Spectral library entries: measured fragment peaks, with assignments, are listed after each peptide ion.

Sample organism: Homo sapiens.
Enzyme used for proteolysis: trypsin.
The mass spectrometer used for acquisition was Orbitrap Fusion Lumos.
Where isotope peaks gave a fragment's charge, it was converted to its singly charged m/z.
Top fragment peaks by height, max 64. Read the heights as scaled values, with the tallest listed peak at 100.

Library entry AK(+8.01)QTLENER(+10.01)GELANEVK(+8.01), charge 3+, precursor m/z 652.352
129.10 <4%>
137.10 <3%>
137.12 <34%> (y1-H2O)
142.21 <1%>
143.12 <3%>
155.13 <5%> (y1)
167.35 <1%>
183.59 <2%>
187.14 <1%>
188.74 <1%>
197.13 <3%>
201.12 <2%>
208.15 <13%> (b2)
214.15 <6%>
225.04 <2%>
240.10 <2%>
240.13 <2%>
242.15 <4%>
254.20 <6%> (y2)
306.10 <2%>
330.18 <2%>
336.21 <6%> (b3)
343.23 <4%>
355.07 <4%>
356.07 <5%>
359.03 <12%>
429.09 <6%>
430.09 <13%>
480.27 <6%>
531.77 <3%>
566.98 <2%>
608.28 <17%>
623.00 <2%>
630.29 <2%>
641.01 <3%>
642.81 <2%>
643.37 <4%>
643.86 <7%>
696.33 <2%>
703.36 <8%> (y12 2+)
739.35 <2%>
758.33 <5%>
766.85 <2%>
767.34 <4%>
784.37 <2%>
786.91 <2%> (b14 2+)
788.38 <3%>
815.48 <2%>
815.91 <5%>
833.38 <2%>
890.43 <3%>
900.97 <3%> (b16 2+)
1062.53 <7%>
1302.71 <54%>
1518.80 <16%> (y13)
1619.84 <60%> (y14)
1701.85 <15%> (b15)
1729.87 <36%> (y15-H2O)
1747.90 <100%> (y15)
1760.51 <3%>
1884.00 <14%> (y16)
1927.99 <2%>
1937.02 <21%>
1956.04 <47%>
Assignment confidence: 99%

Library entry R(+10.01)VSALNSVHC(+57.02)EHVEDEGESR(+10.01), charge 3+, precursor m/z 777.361
110.07 <15%> (immonium H)
114.68 <4%>
126.57 <4%>
127.44 <4%>
129.10 <9%>
149.87 <5%>
171.68 <5%>
231.75 <6%>
235.75 <6%>
258.90 <7%>
259.09 <6%>
272.16 <40%> (y2)
369.71 <11%> (b7 2+)
458.22 <14%> (y4)
487.77 <16%> (b9 2+)
534.24 <18%> (y9 2+)
553.79 <7%>
567.79 <20%> (b10 2+)
570.42 <7%>
587.26 <47%> (y5)
632.31 <38%> (b11 2+)
649.38 <7%>
678.77 <26%> (y11 2+)
702.29 <19%> (y6)
716.36 <8%>
736.37 <17%>
738.41 <7%> (b7)
759.29 <8%>
759.36 <12%>
765.35 <14%>
809.49 <28%> (a8)
814.89 <15%> (b14 2+)
831.33 <73%> (y7)
837.48 <80%> (b8)
879.22 <7%>
881.33 <18%>
930.40 <72%> (y8)
936.93 <11%> (b16 2+)
943.75 <7%>
974.54 <37%> (b9)
983.48 <8%>
1010.37 <8%>
1021.46 <11%>
1067.46 <37%> (y9)
1134.02 <13%>
1196.50 <37%> (y10)
1263.61 <22%> (b11)
1356.53 <40%> (y11)
1372.67 <61%> (a12)
1400.67 <100%> (b12)
1493.59 <75%> (y12)
1499.74 <32%> (b13)
1743.80 <87%> (b15)
2058.91 <69%> (b18)
Assignment confidence: 99%

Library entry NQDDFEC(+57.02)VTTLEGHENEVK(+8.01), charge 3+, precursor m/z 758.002
120.08 <32%> (immonium F)
132.08 <26%>
137.12 <16%> (y1-H2O)
147.96 <10%>
147.98 <16%>
147.99 <27%>
148.00 <27%>
148.01 <42%>
148.02 <67%>
148.02 <90%>
148.04 <93%>
148.05 <67%>
148.06 <33%>
148.07 <27%>
148.08 <24%>
148.09 <21%>
148.10 <11%>
148.11 <15%>
148.12 <10%>
148.16 <11%>
173.13 <39%>
185.13 <19%>
200.14 <9%>
201.12 <38%>
226.08 <25%> (b2-NH3)
228.13 <12%>
233.17 <21%>
239.09 <22%>
239.16 <10%>
243.11 <28%> (b2)
254.20 <12%> (y2)
299.06 <100%>
355.07 <37%>
359.03 <34%>
415.04 <39%>
429.09 <49%>
503.11 <47%>
582.29 <14%> (y10 2+)
632.82 <12%> (y11 2+)
686.84 <13%>
713.98 <12%>
738.39 <14%>
771.14 <12%>
771.39 <22%>
808.74 <21%>
820.40 <26%> (y7)
869.10 <13%>
900.42 <16%> (y15 2+)
916.47 <10%>
949.44 <36%> (y8)
950.46 <24%>
1062.53 <16%> (y9)
1084.96 <9%>
1127.47 <31%>
1147.07 <15%>
1163.56 <40%> (y10)
1264.62 <65%> (y11)
1523.71 <39%> (y13)
1652.77 <30%> (y14)
1914.85 <40%> (y16)
1985.00 <30%>
2029.88 <88%> (y17)
2084.05 <28%>
2310.15 <56%>
Assignment confidence: 99%